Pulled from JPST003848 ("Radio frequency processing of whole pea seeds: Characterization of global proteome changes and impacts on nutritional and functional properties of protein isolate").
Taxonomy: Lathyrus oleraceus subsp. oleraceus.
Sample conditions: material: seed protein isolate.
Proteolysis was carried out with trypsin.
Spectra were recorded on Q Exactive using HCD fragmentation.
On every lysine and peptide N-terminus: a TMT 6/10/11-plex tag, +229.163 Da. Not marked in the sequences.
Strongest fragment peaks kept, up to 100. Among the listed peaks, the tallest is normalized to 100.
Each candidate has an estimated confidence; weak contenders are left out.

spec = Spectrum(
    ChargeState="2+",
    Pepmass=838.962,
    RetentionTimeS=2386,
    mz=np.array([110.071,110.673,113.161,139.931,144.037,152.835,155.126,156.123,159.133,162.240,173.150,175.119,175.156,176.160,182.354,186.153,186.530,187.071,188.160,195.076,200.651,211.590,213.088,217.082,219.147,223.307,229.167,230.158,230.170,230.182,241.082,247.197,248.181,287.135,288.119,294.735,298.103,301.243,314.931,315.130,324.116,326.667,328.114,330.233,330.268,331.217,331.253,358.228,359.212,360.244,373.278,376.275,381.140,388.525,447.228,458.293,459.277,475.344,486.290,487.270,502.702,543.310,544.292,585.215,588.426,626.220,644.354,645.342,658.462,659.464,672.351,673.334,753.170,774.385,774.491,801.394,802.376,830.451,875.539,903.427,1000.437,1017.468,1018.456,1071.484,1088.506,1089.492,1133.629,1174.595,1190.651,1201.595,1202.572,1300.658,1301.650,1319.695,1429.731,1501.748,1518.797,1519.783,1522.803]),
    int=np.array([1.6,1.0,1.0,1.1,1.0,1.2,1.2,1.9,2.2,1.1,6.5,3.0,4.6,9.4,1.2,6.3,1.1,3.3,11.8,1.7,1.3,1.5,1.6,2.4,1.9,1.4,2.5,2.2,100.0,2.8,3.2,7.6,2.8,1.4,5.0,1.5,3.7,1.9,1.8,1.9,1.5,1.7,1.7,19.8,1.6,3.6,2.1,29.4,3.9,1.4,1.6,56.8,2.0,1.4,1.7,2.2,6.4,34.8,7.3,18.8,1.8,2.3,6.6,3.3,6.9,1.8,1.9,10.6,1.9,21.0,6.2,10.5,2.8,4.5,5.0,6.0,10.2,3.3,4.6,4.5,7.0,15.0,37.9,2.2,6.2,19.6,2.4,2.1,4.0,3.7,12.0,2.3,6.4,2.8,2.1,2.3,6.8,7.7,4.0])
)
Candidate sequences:
1. QQ(deam)GEETDAIVK (95%)
Modified residues: deamidation on Q2; Share of listed intensity explained: 68%; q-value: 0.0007; Order taken from the database: none
Interpreted peaks: Q(deam)G internal at 187.071, TD internal at 217.082, whole tag at 230.170, TDA internal at 288.119, a1 at 330.233, b1 at 358.228, y1 at 376.275, a2 at 459.277, y2 at 475.344, b2 at 487.270, b3 at 544.292, y3 at 588.426, a4 at 645.342, y4 at 659.464, b4 at 673.334, a5 at 774.385, y5 at 774.491, b5 at 802.376, precursor-NH3^2+ at 830.451, y6 at 875.539, b6 at 903.427, b7-H2O at 1000.437, b7 at 1018.456, b8-H2O at 1071.484, b8 at 1089.492, y8 at 1133.629, y9 at 1190.651, b9 at 1202.572, b10 at 1301.650, y10 at 1319.695